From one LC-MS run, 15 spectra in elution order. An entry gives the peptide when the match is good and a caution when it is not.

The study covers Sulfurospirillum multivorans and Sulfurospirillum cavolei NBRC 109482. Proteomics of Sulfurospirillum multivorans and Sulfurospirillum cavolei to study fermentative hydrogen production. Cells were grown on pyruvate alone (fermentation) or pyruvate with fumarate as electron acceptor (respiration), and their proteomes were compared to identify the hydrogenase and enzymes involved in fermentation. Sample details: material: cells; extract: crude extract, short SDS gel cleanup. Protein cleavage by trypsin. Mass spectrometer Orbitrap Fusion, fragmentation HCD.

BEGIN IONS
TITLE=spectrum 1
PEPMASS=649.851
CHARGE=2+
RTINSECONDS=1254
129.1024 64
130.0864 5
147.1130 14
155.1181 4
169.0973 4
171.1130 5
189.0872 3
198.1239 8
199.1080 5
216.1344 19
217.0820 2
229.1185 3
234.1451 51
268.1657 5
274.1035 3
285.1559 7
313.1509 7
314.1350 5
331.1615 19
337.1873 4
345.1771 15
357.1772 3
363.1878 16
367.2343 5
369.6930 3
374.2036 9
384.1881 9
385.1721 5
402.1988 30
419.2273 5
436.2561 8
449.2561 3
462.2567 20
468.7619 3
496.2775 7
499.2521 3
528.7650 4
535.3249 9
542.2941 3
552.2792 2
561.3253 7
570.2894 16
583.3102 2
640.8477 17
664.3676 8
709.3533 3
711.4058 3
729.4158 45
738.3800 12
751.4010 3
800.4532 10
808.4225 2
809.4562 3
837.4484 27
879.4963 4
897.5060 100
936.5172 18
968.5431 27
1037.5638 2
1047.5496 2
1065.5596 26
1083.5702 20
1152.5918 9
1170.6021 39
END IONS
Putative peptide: KSDAPAPAVVESK, 0.99
Annotation:
- 129.1024: y1-H2O
- 130.0864: y1-NH3
- 147.1130: y1
- 169.0973: int. AP
- 171.1130: int. AV
- 189.0872: int. ES-CO
- 198.1239: b2-H2O
- 199.1080: b2-NH3
- 216.1344: b2
- 217.0820: int. ES
- 229.1185: int. VE
- 234.1451: y2
- 268.1657: int. PAV
- 274.1035: int. SDA
- 313.1509: b3-H2O
- 314.1350: b3-NH3
- 331.1615: b3
- 337.1873: int. APAP
- 345.1771: y3-H2O
- 363.1878: y3
- 367.2343: int. PAVV
- 369.6930: b8^2
- 374.2036: a4
- 384.1881: b4-H2O
- 385.1721: b4-NH3
- 402.1988: b4
- 419.2273: b9^2
- 436.2561: int. PAPAV
- 449.2561: y9^2
- 462.2567: y4
- 468.7619: b10^2
- 496.2775: int. PAVVE
- 499.2521: b5
- 535.3249: int. PAPAVV
- 542.2941: y11^2
- 552.2792: b6-H2O
- 561.3253: y5
- 570.2894: b6
- 583.3102: int. PAVVES
- 640.8477: precursor-H2O^2
- 711.4058: y7-H2O
- 729.4158: y7
- 738.3800: b8
- 800.4532: y8
- 809.4562: a9
- 837.4484: b9
- 879.4963: y9-H2O
- 897.5060: y9
- 936.5172: b10
- 968.5431: y10
- 1037.5638: a11
- 1047.5496: b11-H2O
- 1065.5596: b11
- 1083.5702: y11
- 1152.5918: b12
- 1170.6021: y12

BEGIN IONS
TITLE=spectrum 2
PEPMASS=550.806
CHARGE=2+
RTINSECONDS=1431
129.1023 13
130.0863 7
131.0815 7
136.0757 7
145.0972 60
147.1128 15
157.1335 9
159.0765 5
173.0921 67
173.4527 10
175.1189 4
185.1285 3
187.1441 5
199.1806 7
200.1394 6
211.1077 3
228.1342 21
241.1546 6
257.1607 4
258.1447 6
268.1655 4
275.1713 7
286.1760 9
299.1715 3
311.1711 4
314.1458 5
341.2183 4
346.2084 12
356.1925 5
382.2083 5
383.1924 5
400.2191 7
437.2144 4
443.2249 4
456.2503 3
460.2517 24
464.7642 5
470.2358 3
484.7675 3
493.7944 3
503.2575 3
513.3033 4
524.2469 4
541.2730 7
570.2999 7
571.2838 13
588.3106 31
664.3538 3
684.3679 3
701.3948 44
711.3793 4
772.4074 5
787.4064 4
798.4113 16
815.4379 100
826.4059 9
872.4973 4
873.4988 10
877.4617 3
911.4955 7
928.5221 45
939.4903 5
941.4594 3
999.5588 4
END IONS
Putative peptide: TAINLQNAQK, 0.99
Annotation:
- 129.1023: y1-H2O
- 130.0863: y1-NH3
- 145.0972: a2
- 147.1128: y1
- 157.1335: int. AI-CO
- 173.0921: b2
- 185.1285: int. AI
- 200.1394: int. IN-CO
- 228.1342: int. IN
- 257.1607: y2-H2O
- 258.1447: y2-NH3
- 268.1655: b3-H2O
- 275.1713: y2
- 286.1760: b3
- 299.1715: int. AIN
- 314.1458: int. QNA
- 341.2183: int. INL
- 346.2084: y3
- 356.1925: int. NLQ
- 382.2083: b4-H2O
- 383.1924: b4-NH3
- 400.2191: b4
- 443.2249: y4-NH3
- 456.2503: y8-NH3^2
- 460.2517: y4
- 464.7642: y8^2
- 470.2358: int. NLQN
- 513.3033: b5
- 571.2838: y5-NH3
- 588.3106: y5
- 684.3679: y6-NH3
- 701.3948: y6
- 798.4113: y7-NH3
- 815.4379: y7
- 911.4955: y8-NH3
- 928.5221: y8
- 999.5588: y9

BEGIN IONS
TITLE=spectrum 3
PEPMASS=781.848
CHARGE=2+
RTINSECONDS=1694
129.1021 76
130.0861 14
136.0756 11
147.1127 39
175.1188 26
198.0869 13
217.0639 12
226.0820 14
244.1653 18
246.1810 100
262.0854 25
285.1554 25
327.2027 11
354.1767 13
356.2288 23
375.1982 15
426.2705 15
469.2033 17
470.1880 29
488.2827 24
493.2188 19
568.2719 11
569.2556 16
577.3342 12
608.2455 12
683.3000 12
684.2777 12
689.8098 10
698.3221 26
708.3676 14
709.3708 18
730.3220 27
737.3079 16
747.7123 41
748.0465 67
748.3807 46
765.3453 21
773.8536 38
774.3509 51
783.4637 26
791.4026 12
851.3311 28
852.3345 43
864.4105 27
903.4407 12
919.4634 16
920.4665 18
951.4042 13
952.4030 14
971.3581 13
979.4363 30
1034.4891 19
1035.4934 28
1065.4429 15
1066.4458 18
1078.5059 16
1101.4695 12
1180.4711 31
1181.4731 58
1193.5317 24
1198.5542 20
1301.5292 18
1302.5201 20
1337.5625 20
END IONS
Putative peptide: AGVGVDNVDQEGC[+57.0215]SR, 0.90
Annotation:
- 175.1188: y1
- 285.1554: b4
- 608.2455: y5
- 851.3311: y7

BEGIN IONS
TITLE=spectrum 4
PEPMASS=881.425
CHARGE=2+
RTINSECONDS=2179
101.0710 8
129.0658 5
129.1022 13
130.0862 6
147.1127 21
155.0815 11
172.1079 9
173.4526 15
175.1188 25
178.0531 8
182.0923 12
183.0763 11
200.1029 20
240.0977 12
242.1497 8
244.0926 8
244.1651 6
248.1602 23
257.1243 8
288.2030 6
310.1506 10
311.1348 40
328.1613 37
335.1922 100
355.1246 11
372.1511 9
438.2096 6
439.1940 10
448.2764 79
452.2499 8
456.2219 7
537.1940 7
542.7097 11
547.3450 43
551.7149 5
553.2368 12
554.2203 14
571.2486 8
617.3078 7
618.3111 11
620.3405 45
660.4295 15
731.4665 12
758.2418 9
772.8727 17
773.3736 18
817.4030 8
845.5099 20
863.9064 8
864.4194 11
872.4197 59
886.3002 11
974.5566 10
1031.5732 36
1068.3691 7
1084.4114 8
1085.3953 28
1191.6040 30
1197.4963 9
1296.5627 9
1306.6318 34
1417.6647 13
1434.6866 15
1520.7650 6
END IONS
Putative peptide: QAQQDC[+57.0215]GENALVISTK, 0.99
Annotation:
- 101.0710: a1
- 129.1022: y1-H2O
- 130.0862: y1-NH3
- 147.1127: y1
- 172.1079: a2
- 182.0923: b2-H2O
- 183.0763: b2-NH3
- 200.1029: b2
- 244.0926: int. QD
- 248.1602: y2
- 257.1243: int. QQ
- 310.1506: b3-H2O
- 311.1348: b3-NH3
- 328.1613: b3
- 335.1922: y3
- 372.1511: int. QQD
- 438.2096: b4-H2O
- 439.1940: b4-NH3
- 448.2764: y4
- 456.2219: b4
- 547.3450: y5
- 553.2368: b5-H2O
- 554.2203: b5-NH3
- 571.2486: b5
- 660.4295: y6
- 731.4665: y7
- 772.8727: y14-H2O^2
- 773.3736: y14-H2O^2 M+1
- 817.4030: y15^2
- 845.5099: y8
- 872.4197: precursor-H2O^2
- 974.5566: y9
- 1031.5732: y10
- 1084.4114: b10-H2O
- 1085.3953: b10-NH3
- 1191.6040: y11
- 1197.4963: b11-H2O
- 1296.5627: b12-H2O
- 1306.6318: y12
- 1417.6647: y13-NH3
- 1434.6866: y13

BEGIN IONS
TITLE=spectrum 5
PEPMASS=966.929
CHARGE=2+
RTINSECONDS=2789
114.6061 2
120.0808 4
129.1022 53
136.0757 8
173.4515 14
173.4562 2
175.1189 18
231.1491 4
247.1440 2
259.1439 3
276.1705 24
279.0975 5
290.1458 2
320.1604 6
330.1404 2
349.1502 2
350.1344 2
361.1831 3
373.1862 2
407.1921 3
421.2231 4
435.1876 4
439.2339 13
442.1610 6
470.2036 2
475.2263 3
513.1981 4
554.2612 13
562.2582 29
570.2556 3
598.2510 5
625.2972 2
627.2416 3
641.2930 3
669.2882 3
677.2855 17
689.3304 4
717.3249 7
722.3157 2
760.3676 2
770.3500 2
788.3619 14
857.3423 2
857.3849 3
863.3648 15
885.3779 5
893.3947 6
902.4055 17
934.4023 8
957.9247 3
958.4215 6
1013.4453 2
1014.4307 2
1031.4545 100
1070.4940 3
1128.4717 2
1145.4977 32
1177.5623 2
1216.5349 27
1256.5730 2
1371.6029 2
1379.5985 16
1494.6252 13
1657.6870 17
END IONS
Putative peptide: FKYDYANPAWDSNADR, 0.99
Annotation:
- 120.0808: immonium F
- 136.0757: immonium Y
- 175.1189: y1
- 259.1439: b2-NH3
- 276.1705: b2
- 279.0975: int. YD
- 290.1458: y2
- 349.1502: int. YAN
- 350.1344: int. DYA
- 361.1831: y3
- 407.1921: int. KYD
- 421.2231: b3-H2O
- 439.2339: b3
- 442.1610: int. YDY
- 470.2036: int. PAWD
- 475.2263: y4
- 513.1981: int. YDYA
- 554.2612: b4
- 562.2582: y5
- 570.2556: int. KYDY
- 677.2855: y6
- 689.3304: a5
- 717.3249: b5
- 760.3676: a6
- 770.3500: b6-H2O
- 788.3619: b6
- 863.3648: y7
- 885.3779: b7-NH3
- 893.3947: y15^2
- 902.4055: b7
- 934.4023: y8
- 957.9247: precursor-H2O^2
- 958.4215: precursor-NH3^2
- 1013.4453: y9-H2O
- 1014.4307: y9-NH3
- 1031.4545: y9
- 1070.4940: b9
- 1128.4717: y10-NH3
- 1145.4977: y10
- 1216.5349: y11
- 1256.5730: b10
- 1371.6029: b11
- 1379.5985: y12
- 1494.6252: y13
- 1657.6870: y14

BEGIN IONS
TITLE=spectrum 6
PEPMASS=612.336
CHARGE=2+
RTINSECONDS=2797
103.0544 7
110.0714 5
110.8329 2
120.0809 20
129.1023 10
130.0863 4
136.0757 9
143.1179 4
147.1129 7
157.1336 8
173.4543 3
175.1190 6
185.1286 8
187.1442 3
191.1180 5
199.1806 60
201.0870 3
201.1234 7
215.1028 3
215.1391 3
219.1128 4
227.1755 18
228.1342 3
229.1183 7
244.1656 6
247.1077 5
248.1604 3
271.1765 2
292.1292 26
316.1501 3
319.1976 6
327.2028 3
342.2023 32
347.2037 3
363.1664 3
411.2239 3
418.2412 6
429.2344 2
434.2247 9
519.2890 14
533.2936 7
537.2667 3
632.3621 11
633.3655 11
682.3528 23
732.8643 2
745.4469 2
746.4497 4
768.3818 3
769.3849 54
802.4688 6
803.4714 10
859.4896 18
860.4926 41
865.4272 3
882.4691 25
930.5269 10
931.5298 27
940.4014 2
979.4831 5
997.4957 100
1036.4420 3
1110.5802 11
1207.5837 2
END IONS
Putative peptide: IIDLSYTAATR, 0.99
Annotation:
- 136.0757: immonium Y
- 175.1190: y1
- 199.1806: a2
- 201.1234: int. LS
- 227.1755: b2
- 229.1183: int. ID
- 316.1501: int. DLS
- 342.2023: b3
- 347.2037: y3
- 418.2412: y4
- 429.2344: int. IDLS
- 519.2890: y5
- 682.3528: y6
- 769.3849: y7
- 882.4691: y8
- 979.4831: y9-H2O
- 997.4957: y9
- 1110.5802: y10
Likely also present: SGFAGGIVVDATK [z=2] - y1 147.1129, y2 248.1604, b3 292.1292, y3 319.1976, b4 363.1664, y4 434.2247, y5 533.2936, y6 632.3621, y7 745.4469, y8 802.4688, y9 859.4896, y10 930.5269

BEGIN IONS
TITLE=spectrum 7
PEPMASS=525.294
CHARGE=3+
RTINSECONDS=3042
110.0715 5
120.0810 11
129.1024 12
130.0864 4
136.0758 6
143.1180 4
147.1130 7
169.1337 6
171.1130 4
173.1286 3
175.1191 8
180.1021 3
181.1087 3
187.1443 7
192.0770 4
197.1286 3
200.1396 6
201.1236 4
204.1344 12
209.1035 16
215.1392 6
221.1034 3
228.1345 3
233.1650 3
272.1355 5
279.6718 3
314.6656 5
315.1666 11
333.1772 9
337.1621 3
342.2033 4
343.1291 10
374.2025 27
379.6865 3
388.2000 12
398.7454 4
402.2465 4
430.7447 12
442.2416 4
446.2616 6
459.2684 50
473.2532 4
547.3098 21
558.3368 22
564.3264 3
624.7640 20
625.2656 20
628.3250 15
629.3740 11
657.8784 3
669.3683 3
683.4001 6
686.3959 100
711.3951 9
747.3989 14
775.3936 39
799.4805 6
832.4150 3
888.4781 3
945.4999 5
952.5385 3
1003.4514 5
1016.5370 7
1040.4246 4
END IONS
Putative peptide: LM[+15.9949]RPNFIGAVGLNR, 0.99
Annotation:
- 120.0810: immonium F
- 143.1180: int. IG-CO
- 171.1130: int. IG
- 175.1191: y1
- 197.1286: b2-CH4SO
- 200.1396: int. LN-CO
- 228.1345: int. LN
- 272.1355: y2-NH3
- 279.6718: y5^2
- 314.6656: b5^2
- 379.6865: b6-NH3^2
- 388.2000: b6^2
- 402.2465: y3
- 442.2416: y4-NH3
- 459.2684: y4
- 473.2532: b8^2
- 558.3368: y5
- 564.3264: b5-CH4SO
- 628.3250: b5
- 629.3740: y6
- 669.3683: y7-NH3
- 686.3959: y7
- 711.3951: b6-CH4SO
- 747.3989: a6
- 775.3936: b6
- 799.4805: y8
- 888.4781: b7
- 945.4999: b8
- 952.5385: b9-CH4SO
- 1016.5370: b9

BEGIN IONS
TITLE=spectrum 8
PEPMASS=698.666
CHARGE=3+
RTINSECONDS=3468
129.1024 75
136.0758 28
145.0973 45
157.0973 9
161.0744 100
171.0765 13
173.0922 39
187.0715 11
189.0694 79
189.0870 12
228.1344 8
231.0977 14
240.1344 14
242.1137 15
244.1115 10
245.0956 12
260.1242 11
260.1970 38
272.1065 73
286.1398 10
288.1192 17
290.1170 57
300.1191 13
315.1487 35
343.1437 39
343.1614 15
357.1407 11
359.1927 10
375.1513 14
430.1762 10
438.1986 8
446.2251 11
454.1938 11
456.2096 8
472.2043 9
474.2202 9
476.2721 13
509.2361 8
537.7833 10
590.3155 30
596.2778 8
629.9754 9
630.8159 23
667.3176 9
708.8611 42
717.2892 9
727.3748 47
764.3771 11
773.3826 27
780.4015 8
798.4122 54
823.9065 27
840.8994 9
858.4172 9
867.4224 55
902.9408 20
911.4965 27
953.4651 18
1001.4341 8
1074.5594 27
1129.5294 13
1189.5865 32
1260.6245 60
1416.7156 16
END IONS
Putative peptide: GMTASTEGVADYLAHNSEKL, 0.99
Annotation:
- 129.1024: int. GV-CO
- 136.0758: immonium Y
- 145.0973: int. TA-CO
- 157.0973: int. GV
- 161.0744: a2
- 171.0765: int. ST-H2O
- 173.0922: int. TA
- 187.0715: int. EG
- 189.0694: b2
- 189.0870: int. ST
- 228.1344: int. GVA
- 231.0977: int. TE
- 242.1137: int. TAS-H2O
- 260.1242: int. TAS
- 260.1970: y2
- 272.1065: b3-H2O
- 286.1398: int. EGV
- 288.1192: int. TEG
- 290.1170: b3
- 343.1437: b4-H2O
- 343.1614: int. GVAD
- 375.1513: int. STEG
- 430.1762: b5-H2O
- 476.2721: y4
- 537.7833: y9^2
- 590.3155: y5
- 630.8159: y11^2
- 708.8611: y13^2
- 717.2892: b8-H2O
- 727.3748: y6
- 764.3771: y14-H2O^2
- 773.3826: y14^2
- 780.4015: y7-H2O
- 798.4122: y7
- 823.9065: y15^2
- 858.4172: y16-H2O^2
- 867.4224: y16^2
- 902.9408: y17^2
- 911.4965: y8
- 953.4651: y18^2
- 1074.5594: y9
- 1189.5865: y10
- 1260.6245: y11
- 1416.7156: y13

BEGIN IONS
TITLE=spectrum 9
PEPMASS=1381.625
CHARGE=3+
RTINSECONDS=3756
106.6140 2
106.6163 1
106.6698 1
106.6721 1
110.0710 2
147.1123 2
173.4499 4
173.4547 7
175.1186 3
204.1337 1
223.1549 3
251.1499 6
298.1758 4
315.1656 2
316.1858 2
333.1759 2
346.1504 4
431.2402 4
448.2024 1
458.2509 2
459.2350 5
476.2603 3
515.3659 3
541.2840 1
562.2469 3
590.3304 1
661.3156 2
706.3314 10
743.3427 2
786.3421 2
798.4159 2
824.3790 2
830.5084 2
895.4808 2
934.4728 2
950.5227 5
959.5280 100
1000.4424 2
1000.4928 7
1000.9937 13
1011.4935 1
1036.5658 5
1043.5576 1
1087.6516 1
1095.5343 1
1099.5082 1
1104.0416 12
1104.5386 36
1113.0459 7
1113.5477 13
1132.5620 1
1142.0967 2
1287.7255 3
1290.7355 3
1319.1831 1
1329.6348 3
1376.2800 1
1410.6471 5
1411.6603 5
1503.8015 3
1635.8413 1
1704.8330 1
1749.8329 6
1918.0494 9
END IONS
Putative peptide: IEAGYHDINALNNYDGYSYALSATDPNSIEQSDTHQR, 0.60 or anything else, 0.40
Annotation:
- 110.0710: immonium H
- 175.1186: y1
- 541.2840: y4
- 706.3314: y12^2
- 743.3427: y6
- 786.3421: b7
- 1000.4424: y8
- 1411.6603: y12

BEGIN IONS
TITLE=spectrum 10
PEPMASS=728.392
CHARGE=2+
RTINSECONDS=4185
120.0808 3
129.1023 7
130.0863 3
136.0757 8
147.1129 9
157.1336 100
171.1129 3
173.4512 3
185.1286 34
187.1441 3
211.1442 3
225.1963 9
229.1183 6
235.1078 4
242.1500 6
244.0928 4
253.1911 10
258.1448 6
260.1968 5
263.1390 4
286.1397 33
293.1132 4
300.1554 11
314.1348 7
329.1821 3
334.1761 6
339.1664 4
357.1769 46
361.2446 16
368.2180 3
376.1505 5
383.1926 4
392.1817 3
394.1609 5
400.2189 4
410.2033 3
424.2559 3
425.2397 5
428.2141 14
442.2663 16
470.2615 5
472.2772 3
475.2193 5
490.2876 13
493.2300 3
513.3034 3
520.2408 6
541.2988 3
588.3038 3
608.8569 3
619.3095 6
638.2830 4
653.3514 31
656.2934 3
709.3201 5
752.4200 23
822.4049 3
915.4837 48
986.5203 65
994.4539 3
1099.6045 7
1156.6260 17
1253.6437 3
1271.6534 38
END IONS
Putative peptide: AIDGLAYVYETIK, 0.99
Annotation:
- 129.1023: y1-H2O
- 130.0863: y1-NH3
- 136.0757: immonium Y
- 147.1129: y1
- 157.1336: a2
- 171.1129: int. GL
- 185.1286: b2
- 229.1183: int. ID
- 235.1078: int. AY
- 242.1500: int. GLA
- 260.1968: y2
- 263.1390: int. YV
- 286.1397: int. IDG
- 293.1132: int. YE
- 300.1554: b3
- 329.1821: a4
- 334.1761: int. AYV
- 339.1664: b4-H2O
- 357.1769: b4
- 361.2446: y3
- 376.1505: int. YET-H2O
- 392.1817: int. VYE
- 394.1609: int. YET
- 442.2663: a5
- 470.2615: b5
- 472.2772: y4-H2O
- 490.2876: y4
- 493.2300: int. VYET
- 513.3034: a6
- 541.2988: b6
- 653.3514: y5
- 752.4200: y6
- 915.4837: y7
- 986.5203: y8
- 1099.6045: y9
- 1156.6260: y10
- 1253.6437: y11-H2O
- 1271.6534: y11

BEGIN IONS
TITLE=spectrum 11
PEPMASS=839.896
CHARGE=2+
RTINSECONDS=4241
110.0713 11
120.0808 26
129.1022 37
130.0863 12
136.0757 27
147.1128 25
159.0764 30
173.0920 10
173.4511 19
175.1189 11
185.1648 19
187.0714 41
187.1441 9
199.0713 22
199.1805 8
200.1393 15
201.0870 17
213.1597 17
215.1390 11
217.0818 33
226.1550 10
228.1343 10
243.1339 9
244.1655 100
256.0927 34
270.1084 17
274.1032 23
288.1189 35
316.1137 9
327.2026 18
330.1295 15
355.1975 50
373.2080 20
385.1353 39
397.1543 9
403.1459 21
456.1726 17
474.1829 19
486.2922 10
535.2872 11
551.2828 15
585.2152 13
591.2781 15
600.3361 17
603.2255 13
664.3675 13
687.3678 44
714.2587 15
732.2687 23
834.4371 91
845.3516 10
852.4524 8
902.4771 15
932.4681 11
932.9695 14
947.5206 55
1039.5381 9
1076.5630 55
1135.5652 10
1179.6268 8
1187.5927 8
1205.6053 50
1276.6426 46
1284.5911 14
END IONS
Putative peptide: DASEAEEIFSNIEPK, 0.99
Annotation:
- 120.0808: immonium F
- 129.1022: y1-H2O
- 130.0863: y1-NH3
- 147.1128: y1
- 159.0764: a2
- 173.0920: int. EA-CO
- 187.0714: b2
- 199.0713: int. SE-H2O
- 200.1393: int. NI-CO
- 201.0870: int. EA
- 215.1390: int. EI-CO
- 217.0818: int. SE
- 226.1550: y2-H2O
- 228.1343: int. NI
- 243.1339: int. EI
- 244.1655: y2
- 256.0927: b3-H2O
- 270.1084: int. ASE-H2O
- 274.1032: b3
- 288.1189: int. ASE
- 330.1295: int. EAE
- 355.1975: y3-H2O
- 373.2080: y3
- 385.1353: b4-H2O
- 403.1459: b4
- 456.1726: b5-H2O
- 474.1829: b5
- 486.2922: y4
- 585.2152: b6-H2O
- 600.3361: y5
- 603.2255: b6
- 687.3678: y6
- 714.2587: b7-H2O
- 732.2687: b7
- 834.4371: y7
- 845.3516: b8
- 947.5206: y8
- 1076.5630: y9
- 1187.5927: y10-H2O
- 1205.6053: y10
- 1276.6426: y11

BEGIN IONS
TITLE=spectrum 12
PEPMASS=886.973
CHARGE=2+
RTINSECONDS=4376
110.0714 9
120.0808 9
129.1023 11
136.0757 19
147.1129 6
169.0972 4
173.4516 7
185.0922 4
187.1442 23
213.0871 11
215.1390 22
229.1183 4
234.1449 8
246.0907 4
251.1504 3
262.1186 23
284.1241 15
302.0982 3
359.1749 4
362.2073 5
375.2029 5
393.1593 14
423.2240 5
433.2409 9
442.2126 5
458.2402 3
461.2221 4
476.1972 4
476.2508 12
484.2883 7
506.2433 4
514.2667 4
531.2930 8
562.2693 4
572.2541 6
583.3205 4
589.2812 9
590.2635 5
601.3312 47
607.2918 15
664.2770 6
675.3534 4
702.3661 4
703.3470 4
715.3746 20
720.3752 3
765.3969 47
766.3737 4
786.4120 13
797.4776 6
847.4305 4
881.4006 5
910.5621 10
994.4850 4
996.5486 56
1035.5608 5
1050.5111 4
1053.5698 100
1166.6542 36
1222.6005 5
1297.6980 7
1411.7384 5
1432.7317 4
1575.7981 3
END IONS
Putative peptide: TIFNMLGPLANPAGTQK, 0.99
Annotation:
- 120.0808: immonium F
- 129.1023: y1-H2O
- 147.1129: y1
- 169.0972: int. PA
- 187.1442: a2
- 215.1390: b2
- 246.0907: int. NM
- 262.1186: int. FN
- 359.1749: int. NML
- 362.2073: b3
- 375.2029: int. IFN
- 393.1593: int. FNM
- 433.2409: y4
- 458.2402: b4-H2O
- 476.2508: b4
- 506.2433: int. IFNM
- 583.3205: y6-H2O
- 589.2812: b5-H2O
- 590.2635: b5-NH3
- 601.3312: y6
- 607.2918: b5
- 702.3661: b6-H2O
- 703.3470: b6-NH3
- 715.3746: y7
- 720.3752: b6
- 786.4120: y8
- 996.5486: y10
- 1035.5608: y11-H2O
- 1053.5698: y11
- 1166.6542: y12
- 1297.6980: y13
- 1411.7384: y14

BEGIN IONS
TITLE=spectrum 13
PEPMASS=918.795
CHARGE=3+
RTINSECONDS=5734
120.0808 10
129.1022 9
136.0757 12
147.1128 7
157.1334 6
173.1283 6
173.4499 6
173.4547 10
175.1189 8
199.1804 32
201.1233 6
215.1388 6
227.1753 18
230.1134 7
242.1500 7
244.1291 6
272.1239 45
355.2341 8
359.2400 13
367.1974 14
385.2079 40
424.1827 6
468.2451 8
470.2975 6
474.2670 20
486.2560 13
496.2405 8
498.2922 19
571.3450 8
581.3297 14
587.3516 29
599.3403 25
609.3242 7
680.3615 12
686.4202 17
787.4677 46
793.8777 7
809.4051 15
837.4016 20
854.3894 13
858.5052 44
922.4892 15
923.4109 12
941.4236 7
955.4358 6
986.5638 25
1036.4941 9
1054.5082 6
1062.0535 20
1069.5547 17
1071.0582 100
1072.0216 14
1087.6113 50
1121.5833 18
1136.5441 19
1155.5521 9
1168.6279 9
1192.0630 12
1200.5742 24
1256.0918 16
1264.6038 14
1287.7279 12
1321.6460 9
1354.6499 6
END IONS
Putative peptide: ILQQETNEMRDLDVFLEALEGYK, 0.99
Annotation:
- 120.0808: immonium F
- 129.1022: y1-H2O
- 136.0757: immonium Y
- 147.1128: y1
- 199.1804: a2
- 227.1753: b2
- 355.2341: b3
- 367.1974: y3
- 496.2405: y4
- 609.3242: y5
- 680.3615: y6
- 793.8777: b13^2
- 809.4051: y7
- 922.4892: y8
- 1069.5547: y9
- 1072.0216: y18^2
- 1136.5441: y19^2
- 1168.6279: y10
- 1192.0630: y20-NH3^2
- 1200.5742: y20^2
- 1256.0918: y21-NH3^2
- 1264.6038: y21^2

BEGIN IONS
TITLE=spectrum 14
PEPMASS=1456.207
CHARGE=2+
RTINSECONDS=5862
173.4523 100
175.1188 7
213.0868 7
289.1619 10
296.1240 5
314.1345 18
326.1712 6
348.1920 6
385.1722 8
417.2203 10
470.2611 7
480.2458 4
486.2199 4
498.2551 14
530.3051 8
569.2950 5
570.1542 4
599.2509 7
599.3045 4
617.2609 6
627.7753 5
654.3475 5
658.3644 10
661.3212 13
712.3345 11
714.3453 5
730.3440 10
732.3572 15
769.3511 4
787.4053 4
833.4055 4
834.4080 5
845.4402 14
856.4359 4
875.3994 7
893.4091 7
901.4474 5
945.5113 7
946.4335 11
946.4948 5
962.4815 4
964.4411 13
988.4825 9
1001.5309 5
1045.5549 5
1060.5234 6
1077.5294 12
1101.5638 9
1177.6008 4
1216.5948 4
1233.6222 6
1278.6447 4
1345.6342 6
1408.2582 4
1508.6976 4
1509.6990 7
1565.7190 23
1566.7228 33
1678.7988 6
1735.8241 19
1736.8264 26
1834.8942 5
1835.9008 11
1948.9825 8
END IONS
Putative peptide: MTPDTALYALVGIGYEDLSNEQLQNR, 0.99
Annotation:
- 175.1188: y1
- 289.1619: y2
- 296.1240: int. TPD-H2O
- 314.1345: int. TPD
- 348.1920: int. ALY
- 385.1722: int. PDTA
- 417.2203: y3
- 498.2551: int. PDTAL
- 530.3051: y4
- 599.2509: b6-H2O
- 617.2609: b6
- 658.3644: y5
- 661.3212: int. PDTALY
- 712.3345: b7-H2O
- 730.3440: b7
- 787.4053: y6
- 875.3994: b8-H2O
- 893.4091: b8
- 901.4474: y7
- 946.4335: b9-H2O
- 964.4411: b9
- 988.4825: y8
- 1077.5294: b10
- 1101.5638: y9
- 1216.5948: y10
- 1233.6222: b12
- 1345.6342: y11
- 1508.6976: y12
- 1509.6990: y12 M+1
- 1565.7190: y13
- 1566.7228: y13 M+1
- 1678.7988: y14
- 1735.8241: y15
- 1736.8264: y15 M+1
- 1834.8942: y16

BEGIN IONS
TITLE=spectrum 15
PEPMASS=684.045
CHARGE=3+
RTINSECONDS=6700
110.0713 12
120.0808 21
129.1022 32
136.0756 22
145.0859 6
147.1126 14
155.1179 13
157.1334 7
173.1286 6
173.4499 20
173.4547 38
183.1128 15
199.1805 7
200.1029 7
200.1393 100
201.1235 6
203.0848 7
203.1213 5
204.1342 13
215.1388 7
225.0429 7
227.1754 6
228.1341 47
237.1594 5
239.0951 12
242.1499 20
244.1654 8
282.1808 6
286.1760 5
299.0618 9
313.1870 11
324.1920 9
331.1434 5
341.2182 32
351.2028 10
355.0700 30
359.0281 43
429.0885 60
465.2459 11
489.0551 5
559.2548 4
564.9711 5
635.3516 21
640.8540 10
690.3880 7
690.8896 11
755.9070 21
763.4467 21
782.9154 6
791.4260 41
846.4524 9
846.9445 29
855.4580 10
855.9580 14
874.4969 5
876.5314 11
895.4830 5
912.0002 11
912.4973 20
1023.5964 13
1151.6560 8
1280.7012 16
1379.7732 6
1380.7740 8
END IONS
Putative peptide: NLLQAMVEQFIKGLNFGK, 0.99
Annotation:
- 120.0808: immonium F
- 129.1022: y1-H2O
- 147.1126: y1
- 199.1805: int. LL-CO
- 200.1029: int. QA
- 200.1393: a2
- 203.0848: int. AM
- 204.1342: y2
- 227.1754: int. LL
- 228.1341: b2
- 242.1499: int. LQ
- 313.1870: int. LQA
- 324.1920: b3-NH3
- 331.1434: int. QAM
- 341.2182: b3
- 351.2028: y3
- 465.2459: y4
- 635.3516: y6
- 640.8540: y11^2
- 690.3880: y12^2
- 755.9070: y13^2
- 763.4467: y7
- 782.9154: y14-NH3^2
- 791.4260: y14^2
- 846.4524: y15-H2O^2
- 846.9445: y15-NH3^2
- 855.4580: y15^2
- 855.9580: y15^2 M+1
- 876.5314: y8
- 912.0002: y16^2
- 912.4973: y16^2 M+1
- 1023.5964: y9
- 1151.6560: y10
- 1280.7012: y11
- 1379.7732: y12
- 1380.7740: y12 M+1